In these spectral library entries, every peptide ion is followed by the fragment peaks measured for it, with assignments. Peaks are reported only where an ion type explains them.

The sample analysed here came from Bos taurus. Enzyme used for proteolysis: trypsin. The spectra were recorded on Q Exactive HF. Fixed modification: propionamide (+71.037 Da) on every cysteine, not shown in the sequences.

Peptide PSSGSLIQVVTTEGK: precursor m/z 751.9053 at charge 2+
(129.102 83) <y1-H2O>
(130.087 45) <y1-NH3>
(147.113 52) <y1>
(157.097 65) <a2>
(167.081 36) <b2-H2O>
(175.071 30) <int. SS>
(185.093 82) <b2>
(204.135 62) <y2>
(254.114 37) <b3-H2O>
(315.166 33) <y3-H2O>
(434.221 33) <y4>
(529.265 48) <b6>
(535.271 60) <y5>
(634.338 44) <y6>
(861.464 100) <y8>
(869.476 41) <b9>
(974.549 71) <y9>
(1318.715 41) <y13>
(1405.750 49) <y14>
Estimated probability: 0.99